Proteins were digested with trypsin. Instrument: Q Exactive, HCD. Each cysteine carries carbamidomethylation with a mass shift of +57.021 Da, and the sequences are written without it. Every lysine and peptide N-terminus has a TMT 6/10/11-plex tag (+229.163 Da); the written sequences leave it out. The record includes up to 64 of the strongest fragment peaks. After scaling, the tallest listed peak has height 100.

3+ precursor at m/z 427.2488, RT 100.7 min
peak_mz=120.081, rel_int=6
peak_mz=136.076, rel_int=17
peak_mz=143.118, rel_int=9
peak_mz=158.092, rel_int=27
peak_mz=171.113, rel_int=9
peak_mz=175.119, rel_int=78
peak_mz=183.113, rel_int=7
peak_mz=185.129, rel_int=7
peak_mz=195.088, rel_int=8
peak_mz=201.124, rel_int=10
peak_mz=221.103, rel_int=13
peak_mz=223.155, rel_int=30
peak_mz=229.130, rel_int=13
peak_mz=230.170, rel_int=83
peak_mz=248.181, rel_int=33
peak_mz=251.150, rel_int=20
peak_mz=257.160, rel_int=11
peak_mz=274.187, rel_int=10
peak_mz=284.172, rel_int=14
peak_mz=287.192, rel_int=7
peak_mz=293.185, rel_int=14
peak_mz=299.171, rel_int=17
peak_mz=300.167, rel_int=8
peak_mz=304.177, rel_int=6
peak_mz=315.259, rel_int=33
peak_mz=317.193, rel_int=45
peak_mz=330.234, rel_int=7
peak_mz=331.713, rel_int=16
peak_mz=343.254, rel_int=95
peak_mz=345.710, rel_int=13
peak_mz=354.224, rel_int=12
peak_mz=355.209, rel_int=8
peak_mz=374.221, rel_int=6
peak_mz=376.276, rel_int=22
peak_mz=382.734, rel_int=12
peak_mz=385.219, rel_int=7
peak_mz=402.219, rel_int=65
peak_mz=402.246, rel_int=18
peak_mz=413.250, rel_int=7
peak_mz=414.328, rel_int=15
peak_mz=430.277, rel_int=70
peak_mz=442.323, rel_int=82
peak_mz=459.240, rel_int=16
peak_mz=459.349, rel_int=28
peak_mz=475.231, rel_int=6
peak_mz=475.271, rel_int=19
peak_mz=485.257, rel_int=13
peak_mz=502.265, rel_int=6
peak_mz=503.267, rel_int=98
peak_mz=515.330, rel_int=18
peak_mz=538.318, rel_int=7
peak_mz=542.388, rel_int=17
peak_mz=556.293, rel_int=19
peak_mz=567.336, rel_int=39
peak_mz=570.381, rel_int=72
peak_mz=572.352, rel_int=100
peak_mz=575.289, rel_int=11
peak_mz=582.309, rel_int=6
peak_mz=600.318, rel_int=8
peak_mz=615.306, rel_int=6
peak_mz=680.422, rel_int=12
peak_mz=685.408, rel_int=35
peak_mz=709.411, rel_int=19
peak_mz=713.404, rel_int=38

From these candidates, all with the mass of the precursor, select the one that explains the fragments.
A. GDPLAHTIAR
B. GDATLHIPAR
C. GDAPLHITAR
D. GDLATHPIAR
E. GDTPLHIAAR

E, namely GDTPLHIAAR.

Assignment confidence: 99%
Peak identities: y(1)-NH3 = 158.092 | y(1) = 175.119 | y(2)-NH3 = 229.130 | whole tag = 230.170 | y(5)^2 = 284.172 | b(1) = 287.192 | y(3)-NH3 = 300.167 | y(3) = 317.193 | a(2) = 374.221 | b(2) = 402.219 | y(4)-NH3 = 413.250 | y(4) = 430.277 | a(3) = 475.271 | b(3)-H2O = 485.257 | b(3) = 503.267 | y(5) = 567.336 | b(4)-H2O = 582.309 | b(4) = 600.318 | y(6) = 680.422 | a(5) = 685.408 | b(5) = 713.404
Looks chimeric with: LVQHGLQVR (3+), giving y(2) = 274.187 | y(3) = 402.246 | b(2) = 442.323 | y(4) = 515.330 | b(3) = 570.381 | y(5) = 572.352 | y(6) = 709.411